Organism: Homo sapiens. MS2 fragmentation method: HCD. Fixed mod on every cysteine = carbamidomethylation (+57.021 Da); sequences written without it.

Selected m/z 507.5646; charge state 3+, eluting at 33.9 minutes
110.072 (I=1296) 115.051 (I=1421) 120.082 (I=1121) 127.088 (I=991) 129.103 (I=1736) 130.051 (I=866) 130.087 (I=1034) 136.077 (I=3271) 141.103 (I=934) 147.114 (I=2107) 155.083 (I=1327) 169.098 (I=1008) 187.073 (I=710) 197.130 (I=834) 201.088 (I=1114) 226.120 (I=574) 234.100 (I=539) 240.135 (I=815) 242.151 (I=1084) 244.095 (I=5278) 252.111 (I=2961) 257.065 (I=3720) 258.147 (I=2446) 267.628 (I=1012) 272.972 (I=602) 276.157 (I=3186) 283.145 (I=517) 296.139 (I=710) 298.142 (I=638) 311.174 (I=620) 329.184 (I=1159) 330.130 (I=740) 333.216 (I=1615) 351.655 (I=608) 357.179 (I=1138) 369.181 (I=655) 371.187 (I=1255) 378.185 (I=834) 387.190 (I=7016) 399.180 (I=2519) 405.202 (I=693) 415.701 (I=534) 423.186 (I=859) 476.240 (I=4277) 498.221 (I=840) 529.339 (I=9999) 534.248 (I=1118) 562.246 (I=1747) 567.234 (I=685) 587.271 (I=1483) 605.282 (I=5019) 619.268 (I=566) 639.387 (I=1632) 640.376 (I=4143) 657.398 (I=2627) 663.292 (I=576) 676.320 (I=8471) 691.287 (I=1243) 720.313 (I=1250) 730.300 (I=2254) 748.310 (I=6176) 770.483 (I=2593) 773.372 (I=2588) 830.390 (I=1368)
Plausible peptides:
1. GGHFYEGPAEAEEK	0.99
Molecular formula: C67H93N17O24; Error: +9.2 ppm; Precursor neutral mass: 1519.672 Da
Ions assigned: 147.11 is y1; 276.16 is y2; 405.20 is y3; 476.24 is y4; 605.28 is y5; 676.32 is y6; 773.37 is y7; 387.19 is y7^2; 830.39 is y8; 415.70 is y8^2; 115.05 is b2; 252.11 is b3; 399.18 is b4; 562.25 is b5; 691.29 is b6; 748.31 is b7; 423.19 is b8^2; 129.10 is y1-18; 130.09 is y1-17; 258.15 is y2-18; 587.27 is y5-18; 378.19 is y7-18^2; 234.10 is b3-18; 730.30 is b7-18; 371.19 is a4; 534.25 is a5; 663.29 is a6; 720.31 is a7; 127.09 is internal GP-28; 141.10 is internal PA-28; 155.08 is internal GP; 169.10 is internal PA; 187.07 is internal EG; 201.09 is internal AE; 226.12 is internal GPA; 298.14 is internal PAE; 330.13 is internal EAE; 369.18 is internal PAEA; 498.22 is internal PAEAE; 110.07 is Imm-H; 120.08 is Imm-F; 136.08 is Imm-Y